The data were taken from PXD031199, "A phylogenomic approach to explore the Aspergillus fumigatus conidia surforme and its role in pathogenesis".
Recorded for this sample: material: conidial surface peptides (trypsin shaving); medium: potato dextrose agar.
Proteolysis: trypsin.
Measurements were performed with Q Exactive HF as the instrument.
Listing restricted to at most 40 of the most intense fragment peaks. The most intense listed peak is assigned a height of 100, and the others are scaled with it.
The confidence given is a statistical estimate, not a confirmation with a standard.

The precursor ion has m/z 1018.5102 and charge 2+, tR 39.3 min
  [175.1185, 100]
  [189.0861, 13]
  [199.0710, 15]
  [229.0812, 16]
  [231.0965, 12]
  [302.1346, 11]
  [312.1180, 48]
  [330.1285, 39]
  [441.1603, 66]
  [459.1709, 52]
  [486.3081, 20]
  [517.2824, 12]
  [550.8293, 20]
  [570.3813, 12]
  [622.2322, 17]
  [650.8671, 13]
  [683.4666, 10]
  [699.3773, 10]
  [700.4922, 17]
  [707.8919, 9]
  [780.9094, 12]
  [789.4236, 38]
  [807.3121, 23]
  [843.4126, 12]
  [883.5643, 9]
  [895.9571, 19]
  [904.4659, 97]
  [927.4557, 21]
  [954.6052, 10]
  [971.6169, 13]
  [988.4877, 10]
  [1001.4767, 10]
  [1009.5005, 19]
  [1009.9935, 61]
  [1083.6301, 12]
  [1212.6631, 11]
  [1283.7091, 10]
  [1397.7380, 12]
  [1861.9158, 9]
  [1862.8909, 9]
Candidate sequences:
  [+42.0106]-ADTEYNAEEAAEIKKRR (prob. 99%)
Mods: acetylation on the N-terminus
Theoretical neutral mass: 2034.9970 Da
Matched intensity: 86%
Observed mass: 2035.006 Da
Peak annotations: 175.1185 y1; 229.0812 b2; 231.0965 internal-TE; 302.1346 a3; 312.1180 b3-H2O; 330.1285 b3; 441.1603 b4-H2O; 459.1709 b4; 486.3081 y8^2; 550.8293 y9^2; 570.3813 y4-NH3; 622.2322 b5; 650.8671 y11^2; 683.4666 y5-NH3; 699.3773 y12-NH3^2; 700.4922 y5; 707.8919 y12^2; 780.9094 y13-NH3^2; 789.4236 y13^2; 807.3121 b7; 895.9571 y15-NH3^2; 904.4659 y15^2; 971.6169 y8; 1009.5005 precursor-H2O^2; 1009.9935 precursor-NH3^2; 1083.6301 y9-NH3; 1212.6631 y10-NH3; 1283.7091 y11-NH3; 1397.7380 y12-NH3